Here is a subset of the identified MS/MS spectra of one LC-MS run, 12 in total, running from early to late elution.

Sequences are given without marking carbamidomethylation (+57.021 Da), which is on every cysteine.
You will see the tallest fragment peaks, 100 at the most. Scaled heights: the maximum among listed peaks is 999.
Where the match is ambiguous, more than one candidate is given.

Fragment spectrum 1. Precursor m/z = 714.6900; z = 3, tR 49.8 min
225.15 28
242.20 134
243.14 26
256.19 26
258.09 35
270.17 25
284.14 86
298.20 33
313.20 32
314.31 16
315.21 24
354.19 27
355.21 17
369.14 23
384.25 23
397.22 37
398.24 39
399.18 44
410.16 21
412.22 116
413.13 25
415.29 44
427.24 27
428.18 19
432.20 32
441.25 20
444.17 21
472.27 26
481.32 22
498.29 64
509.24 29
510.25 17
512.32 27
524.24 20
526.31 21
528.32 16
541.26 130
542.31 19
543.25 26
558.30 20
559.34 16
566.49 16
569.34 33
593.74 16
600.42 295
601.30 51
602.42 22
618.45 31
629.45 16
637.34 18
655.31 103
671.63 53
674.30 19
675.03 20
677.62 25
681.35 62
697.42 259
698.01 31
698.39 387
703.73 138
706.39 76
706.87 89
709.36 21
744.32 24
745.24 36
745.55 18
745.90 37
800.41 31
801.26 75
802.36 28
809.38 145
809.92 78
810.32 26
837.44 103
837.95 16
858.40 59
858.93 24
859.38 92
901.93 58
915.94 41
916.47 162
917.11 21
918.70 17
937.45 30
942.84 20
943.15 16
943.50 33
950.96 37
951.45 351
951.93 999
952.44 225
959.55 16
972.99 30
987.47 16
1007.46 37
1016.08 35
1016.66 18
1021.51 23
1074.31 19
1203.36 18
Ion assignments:
y15^2	809.38
y16^2	858.40
y18^2	951.45
b2	242.20
b3	313.20
b5	526.31
b2-NH3	225.15
a7	697.42
Likeliest peptide: IQANVQAASEDDEKTPLGQK - 90%
Modifications: none
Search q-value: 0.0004
Protein match: P-type Ca(2+) transporter (AB1Y20_021595, A0AB34JMQ3)
Measured neutral mass: 2141.048 Da
Stretches of unproven order: I1-Q2, Q6-K20

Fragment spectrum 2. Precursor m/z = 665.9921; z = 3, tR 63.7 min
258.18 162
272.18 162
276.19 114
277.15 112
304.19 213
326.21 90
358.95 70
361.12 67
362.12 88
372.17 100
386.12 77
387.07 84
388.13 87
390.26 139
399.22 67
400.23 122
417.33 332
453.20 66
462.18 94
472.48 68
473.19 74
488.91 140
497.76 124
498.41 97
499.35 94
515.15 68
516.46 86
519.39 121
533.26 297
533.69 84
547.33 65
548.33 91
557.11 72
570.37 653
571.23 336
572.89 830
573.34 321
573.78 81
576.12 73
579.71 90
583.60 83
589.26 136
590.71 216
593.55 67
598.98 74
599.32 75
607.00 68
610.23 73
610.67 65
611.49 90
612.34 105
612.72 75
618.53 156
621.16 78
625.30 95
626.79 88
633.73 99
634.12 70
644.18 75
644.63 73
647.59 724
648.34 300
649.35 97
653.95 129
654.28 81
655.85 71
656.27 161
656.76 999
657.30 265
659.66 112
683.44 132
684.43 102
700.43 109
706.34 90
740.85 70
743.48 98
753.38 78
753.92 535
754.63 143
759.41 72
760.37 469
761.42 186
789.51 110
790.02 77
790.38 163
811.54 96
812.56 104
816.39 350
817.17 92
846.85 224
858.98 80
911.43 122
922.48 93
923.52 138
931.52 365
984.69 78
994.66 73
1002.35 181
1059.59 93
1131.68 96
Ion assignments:
y2	304.19
y3	417.33
y4	516.46
y6	759.41
y7	816.39
y8	931.52
y9	1002.35
b3	272.18
b10	923.52
b10^2	462.18
b11	994.66
b11^2	497.76
b12^2	533.26
b13^2	590.71
b16^2	740.85
b17^2	790.38
b18^2	846.85
b19^2	911.43
y3-H2O	399.22
b7-H2O	648.34
b7-H2O 13C	649.35
Likeliest peptide: SLASHVAAGEAADGDQVLER - 99%
Modifications: none
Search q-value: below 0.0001
Protein match: Histidine kinase/HSP90-like ATPase domain-containing protein (AB1Y20_004188, A0AB34J7F5)
Measured neutral mass: 1994.954 Da
Stretches of unproven order: S1-A3, S4-E10, D15-Q16

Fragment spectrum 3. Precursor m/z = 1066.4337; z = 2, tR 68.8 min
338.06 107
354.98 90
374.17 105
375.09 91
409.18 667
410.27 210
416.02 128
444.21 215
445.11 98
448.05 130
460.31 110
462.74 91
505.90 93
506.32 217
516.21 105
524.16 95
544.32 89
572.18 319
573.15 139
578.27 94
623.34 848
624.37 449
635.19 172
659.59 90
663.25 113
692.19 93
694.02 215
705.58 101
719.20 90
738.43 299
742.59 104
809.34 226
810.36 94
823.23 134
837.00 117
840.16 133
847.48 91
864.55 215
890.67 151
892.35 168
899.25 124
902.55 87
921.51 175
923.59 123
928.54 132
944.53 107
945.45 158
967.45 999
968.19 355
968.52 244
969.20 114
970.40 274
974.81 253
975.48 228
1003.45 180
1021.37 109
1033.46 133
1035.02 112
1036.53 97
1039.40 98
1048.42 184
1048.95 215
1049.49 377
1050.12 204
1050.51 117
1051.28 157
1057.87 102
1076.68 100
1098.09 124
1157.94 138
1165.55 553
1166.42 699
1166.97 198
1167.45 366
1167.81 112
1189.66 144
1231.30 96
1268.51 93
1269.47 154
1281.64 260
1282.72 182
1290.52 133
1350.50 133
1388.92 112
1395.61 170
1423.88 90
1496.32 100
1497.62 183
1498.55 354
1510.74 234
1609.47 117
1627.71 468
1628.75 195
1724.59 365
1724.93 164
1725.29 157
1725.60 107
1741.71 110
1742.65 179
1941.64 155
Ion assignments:
y2	338.06
y3	409.18
y4	524.16
y5	623.34
y6	738.43
y7	809.34
y10	1165.55
y13	1497.62
y15	1741.71
b4	506.32
b5	635.19
b6	692.19
b8	967.45
b3-NH3	374.17
b9-H2O or y9-H2O	1048.42
b9-NH3 or y9-NH3	1049.49
y3 13C	410.27
y5 13C	624.37
y7 13C	810.36
Likeliest peptide: KFDDEGCDVPCADVDAYR - 99%
Modifications: only the fixed ones
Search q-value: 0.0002
Protein match: dolichyl-diphosphooligosaccharide--protein glycotransferase (AB1Y20_002495, A0AB34JBU5)
Measured neutral mass: 2130.853 Da
Stretches of unproven order: K1-D3, C7-D8, V9-C11, Y17-R18

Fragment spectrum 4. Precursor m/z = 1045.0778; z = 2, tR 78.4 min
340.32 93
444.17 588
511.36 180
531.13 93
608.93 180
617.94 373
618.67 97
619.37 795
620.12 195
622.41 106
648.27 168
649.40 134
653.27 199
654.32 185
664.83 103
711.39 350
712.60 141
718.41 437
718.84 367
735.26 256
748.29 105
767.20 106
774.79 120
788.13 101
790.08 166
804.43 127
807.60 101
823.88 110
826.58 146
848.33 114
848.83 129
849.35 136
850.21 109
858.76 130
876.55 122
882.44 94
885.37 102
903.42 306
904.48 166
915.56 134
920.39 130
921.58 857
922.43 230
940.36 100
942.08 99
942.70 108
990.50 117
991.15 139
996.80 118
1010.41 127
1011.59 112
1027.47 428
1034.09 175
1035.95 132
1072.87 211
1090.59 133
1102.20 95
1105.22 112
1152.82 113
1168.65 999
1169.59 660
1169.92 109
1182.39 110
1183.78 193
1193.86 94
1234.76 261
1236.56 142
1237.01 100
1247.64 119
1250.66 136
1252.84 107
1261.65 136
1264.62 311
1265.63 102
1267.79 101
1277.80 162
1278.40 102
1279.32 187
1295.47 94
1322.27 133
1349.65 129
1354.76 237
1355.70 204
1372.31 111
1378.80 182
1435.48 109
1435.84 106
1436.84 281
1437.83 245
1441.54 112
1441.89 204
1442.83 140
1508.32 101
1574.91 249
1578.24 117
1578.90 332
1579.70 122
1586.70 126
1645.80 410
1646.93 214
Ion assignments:
y4	444.17
y7	711.39
y11	1168.65
y12	1267.79
y13	1354.76
y14	1441.89
y15	1578.90
y15^2	790.08
b4	511.36
b5	648.27
b6	735.26
b8	921.58
b11	1264.62
b12	1378.80
b14	1574.91
b15	1645.80
y12-NH3	1250.66
b7-H2O	804.43
b8-H2O	903.42
precursor-H2O^2	1035.95
b8-H2O 13C	904.48
b8 13C	922.43
y11 13C	1169.59
b11 13C	1265.63
y13 13C	1355.70
y14 13C	1442.83
b15 13C	1646.93
Likeliest peptide: IFLHHSSVPFVNPVAPVTK - 99%
Modifications: none
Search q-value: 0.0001
Measured neutral mass: 2088.141 Da
Stretches of unproven order: I1-H4, P9-V11, P13-V14, P16-K19

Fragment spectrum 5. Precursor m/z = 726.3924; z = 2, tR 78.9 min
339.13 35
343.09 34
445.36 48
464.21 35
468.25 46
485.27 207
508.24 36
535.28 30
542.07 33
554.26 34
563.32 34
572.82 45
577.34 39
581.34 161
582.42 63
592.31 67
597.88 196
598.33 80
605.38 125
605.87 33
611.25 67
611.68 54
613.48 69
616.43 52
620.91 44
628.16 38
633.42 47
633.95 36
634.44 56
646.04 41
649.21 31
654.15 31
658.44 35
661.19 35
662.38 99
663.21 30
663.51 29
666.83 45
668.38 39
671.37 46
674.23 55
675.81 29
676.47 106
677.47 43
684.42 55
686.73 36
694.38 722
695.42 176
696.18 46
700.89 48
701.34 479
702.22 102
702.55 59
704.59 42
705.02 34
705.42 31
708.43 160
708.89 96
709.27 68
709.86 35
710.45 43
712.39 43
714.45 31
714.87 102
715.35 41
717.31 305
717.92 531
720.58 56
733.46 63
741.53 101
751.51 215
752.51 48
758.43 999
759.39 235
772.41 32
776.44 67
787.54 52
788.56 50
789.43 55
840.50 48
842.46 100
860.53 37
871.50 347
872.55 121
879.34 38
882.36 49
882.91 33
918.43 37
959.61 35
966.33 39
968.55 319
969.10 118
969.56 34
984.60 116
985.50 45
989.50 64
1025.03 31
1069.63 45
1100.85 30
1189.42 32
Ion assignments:
y6	701.34
y7	758.43
y8	871.50
y9	984.60
y11^2	597.88
b5	468.25
b6	581.34
b7	694.38
b8	751.51
y6-NH3	684.42
b6-H2O	563.32
b7-H2O	676.47
b8-H2O	733.46
precursor-H2O^2	717.31
b6 13C	582.42
b7-H2O 13C	677.47
b7 13C	695.42
y6 13C	702.22
b8 13C	752.51
y7 13C	759.39
y8 13C	872.55
y9 13C	985.50
Likeliest peptide: ADAPLLLGPSNVER - 90%
Modifications: none
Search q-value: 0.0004
Protein match: mRNA (2'-O-methyladenosine-N(6)-)-methyltransferase (AB1Y20_017232, A0AB34I7F5)
Measured neutral mass: 1450.770 Da
Stretches of unproven order: A1-A3, P4-L5, P9-R14

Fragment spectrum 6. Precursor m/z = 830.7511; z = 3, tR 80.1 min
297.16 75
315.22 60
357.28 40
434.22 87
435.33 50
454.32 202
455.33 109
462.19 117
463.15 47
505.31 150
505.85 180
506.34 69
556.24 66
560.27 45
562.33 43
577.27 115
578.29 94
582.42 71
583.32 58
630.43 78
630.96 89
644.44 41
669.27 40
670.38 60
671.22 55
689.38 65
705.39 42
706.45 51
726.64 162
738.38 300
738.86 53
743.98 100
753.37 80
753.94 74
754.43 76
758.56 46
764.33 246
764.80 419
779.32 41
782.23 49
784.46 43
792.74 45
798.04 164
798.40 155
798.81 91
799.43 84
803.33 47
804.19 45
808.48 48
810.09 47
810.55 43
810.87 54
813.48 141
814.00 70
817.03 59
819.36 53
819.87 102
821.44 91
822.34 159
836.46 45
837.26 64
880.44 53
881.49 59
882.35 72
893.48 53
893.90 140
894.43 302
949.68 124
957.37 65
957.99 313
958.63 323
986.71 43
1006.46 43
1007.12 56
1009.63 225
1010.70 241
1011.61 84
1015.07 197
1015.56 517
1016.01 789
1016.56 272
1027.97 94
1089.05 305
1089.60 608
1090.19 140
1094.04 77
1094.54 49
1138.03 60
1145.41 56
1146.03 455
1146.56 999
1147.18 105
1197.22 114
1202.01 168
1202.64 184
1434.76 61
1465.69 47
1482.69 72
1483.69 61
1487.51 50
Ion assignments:
y3	357.28
y4	454.32
y5	582.42
y7	784.46
y9	1009.63
y9^2	505.31
y16^2	893.90
y17^2	957.99
y18^2	1015.07
y20^2	1146.03
y20^3	764.33
y21^3	798.04
b3	315.22
b4	462.19
b5	577.27
b6	705.39
b3-H2O	297.16
b5-NH3	560.27
b7-NH3	803.33
a4	434.22
b4 13C	463.15
Likeliest peptide: VTNFDQDGQFSELPQTTKPPLK - 99%
Modifications: none
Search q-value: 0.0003
Protein match: Uncharacterized protein (AB1Y20_000171, A0AB34K4P5)
Measured neutral mass: 2489.231 Da
Stretches of unproven order: D7-L13, P14-Q15, P20-K22

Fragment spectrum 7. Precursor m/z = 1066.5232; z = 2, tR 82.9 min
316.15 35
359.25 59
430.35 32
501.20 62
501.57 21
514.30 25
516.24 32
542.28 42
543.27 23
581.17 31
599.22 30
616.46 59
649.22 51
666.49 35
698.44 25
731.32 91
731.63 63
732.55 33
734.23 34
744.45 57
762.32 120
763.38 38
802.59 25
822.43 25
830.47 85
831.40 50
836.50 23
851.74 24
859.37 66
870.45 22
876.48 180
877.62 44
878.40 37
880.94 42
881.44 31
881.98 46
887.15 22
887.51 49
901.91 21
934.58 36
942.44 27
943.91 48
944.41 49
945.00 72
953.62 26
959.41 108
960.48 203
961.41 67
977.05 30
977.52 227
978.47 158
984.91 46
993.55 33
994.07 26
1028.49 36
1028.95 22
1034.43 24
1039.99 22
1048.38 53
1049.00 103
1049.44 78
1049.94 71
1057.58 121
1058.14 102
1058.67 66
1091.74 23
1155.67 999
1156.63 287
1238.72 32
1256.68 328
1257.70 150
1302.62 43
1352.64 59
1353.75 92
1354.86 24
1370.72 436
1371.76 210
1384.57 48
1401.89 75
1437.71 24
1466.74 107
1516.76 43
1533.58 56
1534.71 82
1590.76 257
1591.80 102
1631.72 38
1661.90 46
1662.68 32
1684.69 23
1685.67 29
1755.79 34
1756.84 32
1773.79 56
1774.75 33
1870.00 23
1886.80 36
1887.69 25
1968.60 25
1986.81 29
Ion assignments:
y3	359.25
y4	430.35
y6	616.46
y7	731.32
y8	830.47
y11	1155.67
y12	1256.68
y13	1370.72
y15	1590.76
y16	1661.90
y18^2	953.62
b5	542.28
b7	762.32
b8	876.48
b9	977.52
b12	1302.62
b15	1631.72
b17	1773.79
b18	1886.80
y12-H2O	1238.72
y13-H2O	1352.64
y13-NH3	1353.75
b7-H2O	744.45
b8-NH3	859.37
b9-H2O	959.41
b9-NH3	960.48
b13-NH3	1384.57
b16-H2O	1684.69
b16-NH3	1685.67
b17-H2O	1755.79
a5	514.30
precursor-H2O^2	1057.58
b7 13C	763.38
b8 13C	877.62
b9-NH3 13C	961.41
b9 13C	978.47
y11 13C	1156.63
y12 13C	1257.70
y13-NH3 13C	1354.86
y13 13C	1371.76
y15 13C	1591.80
b17 13C	1774.75
b18 13C	1887.69
Likeliest peptide: LLDEAGYNTPNNVDDAALVK - 99%
Modifications: none
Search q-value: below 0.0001
Protein match: NAD(P)-binding domain-containing protein (AB1Y20_008754, A0AB34IUB5)
Measured neutral mass: 2131.032 Da
Stretches of unproven order: D3-E4, G6-Y7, P10-N12, V19-K20

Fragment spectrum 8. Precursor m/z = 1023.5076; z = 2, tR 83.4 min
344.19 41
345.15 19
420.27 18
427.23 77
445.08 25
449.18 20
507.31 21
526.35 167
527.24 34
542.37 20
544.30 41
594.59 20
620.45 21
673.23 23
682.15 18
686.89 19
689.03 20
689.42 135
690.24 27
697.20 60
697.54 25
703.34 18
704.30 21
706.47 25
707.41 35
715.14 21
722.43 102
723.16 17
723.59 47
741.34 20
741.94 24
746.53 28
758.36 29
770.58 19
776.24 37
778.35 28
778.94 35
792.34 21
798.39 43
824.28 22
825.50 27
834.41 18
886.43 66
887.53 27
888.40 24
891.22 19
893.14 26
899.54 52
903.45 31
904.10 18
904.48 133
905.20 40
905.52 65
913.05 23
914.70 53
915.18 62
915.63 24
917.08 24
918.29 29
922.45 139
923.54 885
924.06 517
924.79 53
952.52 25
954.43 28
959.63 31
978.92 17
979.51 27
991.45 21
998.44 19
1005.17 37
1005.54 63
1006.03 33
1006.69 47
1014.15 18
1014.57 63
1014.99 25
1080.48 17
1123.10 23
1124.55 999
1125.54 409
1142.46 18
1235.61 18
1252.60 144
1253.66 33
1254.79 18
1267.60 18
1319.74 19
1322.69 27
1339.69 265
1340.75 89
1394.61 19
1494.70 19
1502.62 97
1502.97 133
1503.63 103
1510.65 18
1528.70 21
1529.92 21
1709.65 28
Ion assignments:
y4	420.27
y6	697.20
y7	798.39
y8	899.54
y10	1124.55
y11	1252.60
y12	1339.69
y13	1502.97
y16^2	923.54
b5	544.30
b6	707.41
b8	922.45
y12-NH3	1322.69
b4-H2O	427.23
b5-H2O	526.35
b6-H2O	689.42
b7-H2O	776.24
b8-H2O	904.48
precursor-H2O^2	1014.57
b5-H2O 13C	527.24
b6-H2O 13C	690.24
y10 13C	1125.54
y11 13C	1253.66
y12 13C	1340.75
Likeliest peptide: SIPFVYSQPQTTYNTATK - 99%
Modifications: none
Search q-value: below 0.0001
Protein match: Uncharacterized protein (AB1Y20_015465, A0AB34JWV0)
Measured neutral mass: 2045.001 Da
Stretches of unproven order: S1-I2, P3-V5, P9-Q10, Y13-N14, T15-K18

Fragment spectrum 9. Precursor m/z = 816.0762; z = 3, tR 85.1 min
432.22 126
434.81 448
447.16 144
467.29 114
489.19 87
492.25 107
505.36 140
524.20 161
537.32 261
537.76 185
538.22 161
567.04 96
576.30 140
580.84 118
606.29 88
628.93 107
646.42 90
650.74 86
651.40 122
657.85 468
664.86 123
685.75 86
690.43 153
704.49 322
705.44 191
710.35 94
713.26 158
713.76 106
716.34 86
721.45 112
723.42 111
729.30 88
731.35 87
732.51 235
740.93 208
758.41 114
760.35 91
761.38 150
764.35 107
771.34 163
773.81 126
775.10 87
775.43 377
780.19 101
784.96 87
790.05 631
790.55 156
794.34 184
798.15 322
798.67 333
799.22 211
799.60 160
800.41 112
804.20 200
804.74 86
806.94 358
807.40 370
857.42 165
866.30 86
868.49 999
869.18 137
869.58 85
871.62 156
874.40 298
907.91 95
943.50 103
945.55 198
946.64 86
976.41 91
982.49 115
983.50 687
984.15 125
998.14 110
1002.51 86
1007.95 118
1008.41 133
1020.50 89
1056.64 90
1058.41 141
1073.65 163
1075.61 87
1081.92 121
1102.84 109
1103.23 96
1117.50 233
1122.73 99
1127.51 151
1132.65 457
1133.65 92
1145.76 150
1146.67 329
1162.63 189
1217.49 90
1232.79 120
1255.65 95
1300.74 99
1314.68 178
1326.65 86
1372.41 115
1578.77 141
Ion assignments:
y3	432.22
y6	771.34
y7	868.49
y7^2	434.81
y8	983.50
y9	1146.67
y10	1217.49
y11	1314.68
y11^2	657.85
y15^2	871.62
y19^2	1102.84
b11	1132.65
b11^2	567.04
b13	1300.74
b14^2	732.51
b15	1578.77
b15^2	790.05
b18^2	943.50
b11 13C	1133.65
Likeliest peptide: KGGSYIVLQADPAYDPPLEEQR - 99%
Modifications: none
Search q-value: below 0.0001
Protein match: MGS-like domain-containing protein (AB1Y20_021362, A0AB34JLV3)
Measured neutral mass: 2445.207 Da
Stretches of unproven order: K1-G3, S4-V7, L8-D11, P17-L18, E20-R22

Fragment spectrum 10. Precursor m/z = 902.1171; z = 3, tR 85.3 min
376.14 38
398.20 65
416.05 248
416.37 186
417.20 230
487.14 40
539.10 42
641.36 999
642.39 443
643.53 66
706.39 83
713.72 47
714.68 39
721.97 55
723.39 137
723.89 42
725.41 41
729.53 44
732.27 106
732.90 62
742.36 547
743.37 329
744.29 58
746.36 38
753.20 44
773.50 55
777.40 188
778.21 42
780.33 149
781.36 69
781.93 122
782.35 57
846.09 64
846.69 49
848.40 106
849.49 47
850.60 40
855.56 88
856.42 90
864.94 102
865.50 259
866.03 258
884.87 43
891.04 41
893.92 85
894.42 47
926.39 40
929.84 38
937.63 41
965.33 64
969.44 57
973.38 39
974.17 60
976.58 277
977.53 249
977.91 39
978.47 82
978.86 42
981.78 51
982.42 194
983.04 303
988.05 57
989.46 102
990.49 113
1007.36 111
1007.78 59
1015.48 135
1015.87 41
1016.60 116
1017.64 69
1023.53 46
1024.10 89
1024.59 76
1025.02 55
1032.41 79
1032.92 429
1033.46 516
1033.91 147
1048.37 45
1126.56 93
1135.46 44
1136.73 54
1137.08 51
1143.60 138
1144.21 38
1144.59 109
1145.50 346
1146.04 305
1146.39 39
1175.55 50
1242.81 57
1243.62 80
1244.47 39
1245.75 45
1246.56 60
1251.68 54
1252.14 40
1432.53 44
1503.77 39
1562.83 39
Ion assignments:
y4	416.37
y6	641.36
y7	742.36
y8	855.56
y9	1015.48
y10	1143.60
y13	1503.77
y15^2	864.94
b7	706.39
b8	777.40
b9	848.40
b11	976.58
b15^2	732.27
b19^2	982.42
b20^2	1032.92
b22^2	1145.50
y4-H2O	398.20
y10-NH3	1126.56
y6 13C	642.39
y7 13C	743.37
b8 13C	778.21
b9 13C	849.49
Likeliest peptide: ILHDAGVAAGAPQNFVQCITPQPDGK - 90%
Modifications: only the fixed ones
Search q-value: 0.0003
Measured neutral mass: 2703.329 Da
Stretches of unproven order: I1-V7, G10-A11, P12-Q13, N14-F15, P21-Q22, P23-K26

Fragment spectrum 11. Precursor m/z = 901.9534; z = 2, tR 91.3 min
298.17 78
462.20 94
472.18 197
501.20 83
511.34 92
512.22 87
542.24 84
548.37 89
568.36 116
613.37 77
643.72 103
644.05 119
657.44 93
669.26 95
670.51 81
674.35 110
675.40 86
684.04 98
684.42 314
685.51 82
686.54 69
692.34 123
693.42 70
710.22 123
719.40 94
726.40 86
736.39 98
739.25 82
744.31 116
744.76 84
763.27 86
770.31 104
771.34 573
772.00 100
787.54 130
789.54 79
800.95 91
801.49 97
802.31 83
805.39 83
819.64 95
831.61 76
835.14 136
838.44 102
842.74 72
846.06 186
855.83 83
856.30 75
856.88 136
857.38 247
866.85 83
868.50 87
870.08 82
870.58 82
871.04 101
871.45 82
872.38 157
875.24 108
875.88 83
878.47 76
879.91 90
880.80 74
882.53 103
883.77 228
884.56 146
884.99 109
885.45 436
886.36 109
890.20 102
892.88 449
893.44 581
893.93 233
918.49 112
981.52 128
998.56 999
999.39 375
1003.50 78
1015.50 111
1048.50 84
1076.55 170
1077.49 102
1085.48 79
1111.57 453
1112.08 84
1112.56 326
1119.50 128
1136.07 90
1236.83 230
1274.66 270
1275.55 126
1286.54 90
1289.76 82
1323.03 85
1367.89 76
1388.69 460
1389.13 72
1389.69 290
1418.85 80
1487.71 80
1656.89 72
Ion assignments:
y4	472.18
y6	684.42
y7	771.34
y8	885.45
y9	998.56
y10	1111.57
y11	1274.66
y12	1388.69
y13	1487.71
y14^2	800.95
b6	692.34
b7	805.39
b8	918.49
b10	1119.50
b15	1656.89
b3-H2O	298.17
b5-H2O	511.34
b6-H2O	674.35
b7-H2O	787.54
b9-NH3	1015.50
precursor-H2O^2	893.44
y6 13C	685.51
b6 13C	693.42
y8 13C	886.36
y9 13C	999.39
y11 13C	1275.55
Likeliest peptide: TTLVNYILNSPDHGMK - 99%
Modifications: none
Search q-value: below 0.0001
Protein match: CobW C-terminal domain-containing protein (AB1Y20_000960, A0AB34KC63)
Measured neutral mass: 1801.892 Da
Stretches of unproven order: P11-D12, H13-M15

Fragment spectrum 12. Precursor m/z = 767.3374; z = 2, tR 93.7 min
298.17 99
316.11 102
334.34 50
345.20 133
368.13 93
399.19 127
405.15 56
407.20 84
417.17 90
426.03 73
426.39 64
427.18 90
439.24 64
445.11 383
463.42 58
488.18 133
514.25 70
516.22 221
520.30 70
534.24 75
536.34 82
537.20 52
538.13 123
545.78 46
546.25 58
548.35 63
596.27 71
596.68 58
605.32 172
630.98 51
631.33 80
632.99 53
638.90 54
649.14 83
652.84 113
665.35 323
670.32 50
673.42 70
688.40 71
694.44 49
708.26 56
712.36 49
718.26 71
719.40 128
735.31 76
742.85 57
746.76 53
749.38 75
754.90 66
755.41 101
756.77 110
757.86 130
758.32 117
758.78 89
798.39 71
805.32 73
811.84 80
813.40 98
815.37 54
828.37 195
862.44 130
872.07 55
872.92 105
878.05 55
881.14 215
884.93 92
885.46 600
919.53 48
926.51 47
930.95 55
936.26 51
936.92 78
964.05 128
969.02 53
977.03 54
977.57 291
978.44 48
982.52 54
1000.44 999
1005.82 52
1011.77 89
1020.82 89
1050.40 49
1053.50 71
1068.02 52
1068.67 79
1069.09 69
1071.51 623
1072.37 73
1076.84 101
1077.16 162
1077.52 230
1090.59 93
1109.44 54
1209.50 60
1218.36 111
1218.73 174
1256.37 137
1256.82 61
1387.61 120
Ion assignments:
y3	407.20
y4	536.34
y5	665.35
y6	828.37
y7	885.46
y8	1000.44
y9	1071.51
b3	316.11
b5	534.24
b6	649.14
b12	1387.61
y8-H2O	982.52
y9-H2O	1053.50
b3-H2O	298.17
b4-H2O	445.11
b5-H2O	516.22
b6-H2O	631.33
b10-H2O	1109.44
precursor-H2O^2	758.32
y9 13C	1072.37
Likeliest peptide: EGEFADGYEEFIK - 99%
Modifications: none
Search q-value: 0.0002
Protein match: Hsp90 chaperone protein kinase-targeting subunit (AB1Y20_004291, A0AB34IVY5)
Measured neutral mass: 1532.660 Da
Stretches of unproven order: E1-E3, F11-I12

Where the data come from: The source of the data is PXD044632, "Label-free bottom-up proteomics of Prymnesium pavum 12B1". The biological material was derived from Prymnesium parvum. Lyophilized cells lysed in urea/SDS buffer, sonicated, reduced (DTT), alkylated (IAA), trypsin digested; nanoLC C18 (150 mm) 183-min gradient, Orbitrap Fusion positive mode, data-dependent HCD with ion-trap MS2. Proteins were proteolysed with trypsin. These are CID spectra acquired on Orbitrap Fusion. MS2 resolution: low (0.5 m/z tolerance).